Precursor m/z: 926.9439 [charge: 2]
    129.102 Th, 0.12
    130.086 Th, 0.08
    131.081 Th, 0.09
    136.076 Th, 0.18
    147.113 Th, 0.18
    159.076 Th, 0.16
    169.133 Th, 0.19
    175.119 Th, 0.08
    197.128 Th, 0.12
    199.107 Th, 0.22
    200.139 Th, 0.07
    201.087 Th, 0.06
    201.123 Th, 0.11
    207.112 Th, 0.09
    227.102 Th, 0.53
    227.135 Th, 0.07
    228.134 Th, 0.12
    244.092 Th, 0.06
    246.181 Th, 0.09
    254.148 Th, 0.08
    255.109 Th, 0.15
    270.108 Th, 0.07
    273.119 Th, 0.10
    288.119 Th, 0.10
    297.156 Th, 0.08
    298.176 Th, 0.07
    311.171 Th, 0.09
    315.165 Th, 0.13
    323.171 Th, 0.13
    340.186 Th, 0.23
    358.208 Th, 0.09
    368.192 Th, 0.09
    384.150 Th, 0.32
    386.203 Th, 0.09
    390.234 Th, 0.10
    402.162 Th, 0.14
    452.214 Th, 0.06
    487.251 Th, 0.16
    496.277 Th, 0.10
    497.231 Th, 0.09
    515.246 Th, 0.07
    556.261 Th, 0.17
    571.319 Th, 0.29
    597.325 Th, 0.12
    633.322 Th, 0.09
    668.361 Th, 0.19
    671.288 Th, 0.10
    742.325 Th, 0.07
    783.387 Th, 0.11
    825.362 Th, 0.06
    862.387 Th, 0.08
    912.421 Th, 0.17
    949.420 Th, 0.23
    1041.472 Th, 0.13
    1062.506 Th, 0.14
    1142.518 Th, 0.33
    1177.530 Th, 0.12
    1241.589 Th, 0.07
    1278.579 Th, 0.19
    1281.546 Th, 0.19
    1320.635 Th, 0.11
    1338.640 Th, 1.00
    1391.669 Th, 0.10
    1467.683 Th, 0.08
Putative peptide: GGISAEPVTEEDATSYVK (very strong)
Formula: C79H125N19O32
Monoisotopic mass: 1851.8738 Da
Precursor mass error: -0.3 ppm
Residues the ladder does not order: G1-I3, S15-Y16
Identified fragments:
129.10,y1-H2O
130.09,y1-NH3
136.08,immonium Y
147.11,y1
200.14,a3
228.13,b3
246.18,y2
270.11,internal SAE-H2O
288.12,internal SAE
297.16,b4-H2O
298.18,internal PVT
315.17,b4
358.21,a5
368.19,b5-H2O
386.20,b5
487.25,a6
496.28,y4
497.23,b6-H2O
515.25,b6
556.26,internal PVTEE
597.33,y5
668.36,y6
671.29,internal PVTEED
783.39,y7
1041.47,y9
1142.52,y10
1241.59,y11
1320.64,y12-H2O
1338.64,y12
1467.68,y13

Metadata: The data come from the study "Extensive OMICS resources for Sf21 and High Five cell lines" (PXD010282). Species in the dataset: Spodoptera frugiperda and Trichoplusia ni. Peptides were generated by digestion with trypsin. Fragment peaks have been charge-reduced to 1+ wherever their charge could be determined.